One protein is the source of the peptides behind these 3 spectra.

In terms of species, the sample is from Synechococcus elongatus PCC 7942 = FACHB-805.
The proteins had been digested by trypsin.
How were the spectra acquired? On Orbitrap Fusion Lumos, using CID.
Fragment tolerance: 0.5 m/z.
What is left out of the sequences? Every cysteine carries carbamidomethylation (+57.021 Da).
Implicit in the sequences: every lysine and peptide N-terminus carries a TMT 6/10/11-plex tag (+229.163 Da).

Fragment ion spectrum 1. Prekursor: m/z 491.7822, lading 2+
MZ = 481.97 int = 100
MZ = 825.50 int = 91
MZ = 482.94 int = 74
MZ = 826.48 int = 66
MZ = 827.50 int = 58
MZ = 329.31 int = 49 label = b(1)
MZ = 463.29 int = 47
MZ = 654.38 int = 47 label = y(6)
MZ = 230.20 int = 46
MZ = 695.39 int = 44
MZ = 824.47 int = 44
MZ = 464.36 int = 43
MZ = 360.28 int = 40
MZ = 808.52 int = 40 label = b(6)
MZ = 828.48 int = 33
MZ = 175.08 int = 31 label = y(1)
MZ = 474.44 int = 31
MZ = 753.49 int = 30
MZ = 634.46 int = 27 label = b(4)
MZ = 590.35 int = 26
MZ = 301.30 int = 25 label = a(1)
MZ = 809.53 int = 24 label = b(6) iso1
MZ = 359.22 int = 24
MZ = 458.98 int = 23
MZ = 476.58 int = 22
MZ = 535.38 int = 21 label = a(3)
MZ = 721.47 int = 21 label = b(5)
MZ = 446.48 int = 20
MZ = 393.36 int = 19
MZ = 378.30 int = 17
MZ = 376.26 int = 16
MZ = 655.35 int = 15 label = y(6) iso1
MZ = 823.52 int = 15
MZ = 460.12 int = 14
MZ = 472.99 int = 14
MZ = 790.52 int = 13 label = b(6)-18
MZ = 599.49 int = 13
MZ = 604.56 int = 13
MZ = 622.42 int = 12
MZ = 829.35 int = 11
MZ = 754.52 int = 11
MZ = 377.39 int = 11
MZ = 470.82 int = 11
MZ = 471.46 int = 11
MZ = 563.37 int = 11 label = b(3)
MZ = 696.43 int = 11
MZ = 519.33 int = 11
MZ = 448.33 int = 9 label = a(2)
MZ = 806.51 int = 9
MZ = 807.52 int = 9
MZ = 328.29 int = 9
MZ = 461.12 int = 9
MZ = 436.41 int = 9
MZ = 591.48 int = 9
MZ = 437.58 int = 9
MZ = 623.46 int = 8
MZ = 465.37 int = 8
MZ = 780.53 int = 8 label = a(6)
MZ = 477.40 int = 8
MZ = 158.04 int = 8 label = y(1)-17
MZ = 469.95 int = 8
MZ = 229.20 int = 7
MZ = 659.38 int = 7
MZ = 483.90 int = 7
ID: VFSASSR [90%]

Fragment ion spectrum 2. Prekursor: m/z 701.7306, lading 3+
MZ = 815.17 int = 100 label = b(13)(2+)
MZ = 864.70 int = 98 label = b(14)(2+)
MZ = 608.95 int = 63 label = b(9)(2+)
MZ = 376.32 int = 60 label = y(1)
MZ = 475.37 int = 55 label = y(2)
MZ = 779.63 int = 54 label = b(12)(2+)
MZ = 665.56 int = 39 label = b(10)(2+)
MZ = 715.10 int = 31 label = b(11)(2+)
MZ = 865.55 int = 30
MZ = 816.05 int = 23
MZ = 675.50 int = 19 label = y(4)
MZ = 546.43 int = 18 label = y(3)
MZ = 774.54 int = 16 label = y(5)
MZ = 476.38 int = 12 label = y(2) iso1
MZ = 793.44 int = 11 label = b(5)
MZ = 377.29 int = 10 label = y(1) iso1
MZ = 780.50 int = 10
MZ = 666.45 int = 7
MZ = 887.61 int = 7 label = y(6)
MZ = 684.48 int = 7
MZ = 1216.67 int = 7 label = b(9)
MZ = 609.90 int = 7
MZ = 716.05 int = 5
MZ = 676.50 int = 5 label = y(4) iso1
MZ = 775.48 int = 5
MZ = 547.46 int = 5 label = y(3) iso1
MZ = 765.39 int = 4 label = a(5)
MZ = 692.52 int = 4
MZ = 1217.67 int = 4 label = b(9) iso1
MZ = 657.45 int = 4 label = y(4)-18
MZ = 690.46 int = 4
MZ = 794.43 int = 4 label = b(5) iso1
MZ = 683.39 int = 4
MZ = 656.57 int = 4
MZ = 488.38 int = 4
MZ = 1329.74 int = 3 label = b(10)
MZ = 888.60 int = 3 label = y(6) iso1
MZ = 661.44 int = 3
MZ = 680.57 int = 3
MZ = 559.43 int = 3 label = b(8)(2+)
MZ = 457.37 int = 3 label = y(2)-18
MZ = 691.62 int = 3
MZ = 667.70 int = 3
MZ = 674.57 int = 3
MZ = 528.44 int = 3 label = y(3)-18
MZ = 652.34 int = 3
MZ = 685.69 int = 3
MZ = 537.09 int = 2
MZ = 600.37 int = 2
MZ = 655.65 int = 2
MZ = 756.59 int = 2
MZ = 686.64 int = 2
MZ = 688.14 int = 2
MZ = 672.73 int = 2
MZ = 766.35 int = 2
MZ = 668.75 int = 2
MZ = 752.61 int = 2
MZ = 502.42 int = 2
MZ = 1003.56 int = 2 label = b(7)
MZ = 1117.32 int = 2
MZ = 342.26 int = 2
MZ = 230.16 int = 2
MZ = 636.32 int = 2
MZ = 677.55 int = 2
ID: ESM[Oxidation]AEPLNVIVEAVK [99%]

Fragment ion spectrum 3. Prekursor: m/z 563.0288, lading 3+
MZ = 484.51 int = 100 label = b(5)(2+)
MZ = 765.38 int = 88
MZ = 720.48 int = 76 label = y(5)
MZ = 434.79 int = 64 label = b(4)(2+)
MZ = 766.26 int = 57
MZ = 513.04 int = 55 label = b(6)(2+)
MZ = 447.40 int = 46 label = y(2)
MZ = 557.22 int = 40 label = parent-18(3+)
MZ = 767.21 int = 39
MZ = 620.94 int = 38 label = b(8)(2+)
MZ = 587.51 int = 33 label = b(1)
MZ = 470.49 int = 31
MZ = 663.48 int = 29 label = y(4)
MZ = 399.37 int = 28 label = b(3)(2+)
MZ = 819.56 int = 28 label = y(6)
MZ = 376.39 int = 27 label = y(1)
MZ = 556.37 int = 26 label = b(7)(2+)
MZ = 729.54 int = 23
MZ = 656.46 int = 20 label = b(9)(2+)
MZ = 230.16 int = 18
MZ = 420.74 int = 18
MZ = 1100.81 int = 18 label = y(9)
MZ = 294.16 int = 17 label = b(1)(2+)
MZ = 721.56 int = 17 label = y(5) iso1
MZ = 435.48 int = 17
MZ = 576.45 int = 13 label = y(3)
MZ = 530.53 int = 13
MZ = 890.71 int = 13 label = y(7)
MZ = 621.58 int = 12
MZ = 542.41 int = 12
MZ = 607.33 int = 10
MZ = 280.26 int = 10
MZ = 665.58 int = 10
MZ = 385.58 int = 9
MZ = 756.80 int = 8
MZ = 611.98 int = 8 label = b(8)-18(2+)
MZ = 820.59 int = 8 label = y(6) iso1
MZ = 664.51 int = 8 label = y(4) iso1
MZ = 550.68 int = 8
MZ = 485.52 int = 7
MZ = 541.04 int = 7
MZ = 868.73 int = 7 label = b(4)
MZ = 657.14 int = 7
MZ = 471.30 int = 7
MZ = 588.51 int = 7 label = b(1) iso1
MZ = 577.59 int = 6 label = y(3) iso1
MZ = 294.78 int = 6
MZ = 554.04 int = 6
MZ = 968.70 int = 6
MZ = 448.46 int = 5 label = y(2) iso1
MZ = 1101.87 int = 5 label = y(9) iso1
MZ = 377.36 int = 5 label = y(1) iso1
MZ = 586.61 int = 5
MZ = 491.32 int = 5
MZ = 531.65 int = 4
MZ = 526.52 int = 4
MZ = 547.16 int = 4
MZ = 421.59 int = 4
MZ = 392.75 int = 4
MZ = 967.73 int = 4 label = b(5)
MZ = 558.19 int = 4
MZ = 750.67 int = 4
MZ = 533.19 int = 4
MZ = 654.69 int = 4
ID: KPLAVGSEAK [99%]

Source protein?
Cell shape-determining protein MreB (mreB, Q31RI7).

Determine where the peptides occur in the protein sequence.
KPLAVGSEAK (47-56), ESMAEPLNVIVEAVK (254-268), VFSASSR (338-344).

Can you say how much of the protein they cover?
32 of 345 residues, which is 9%.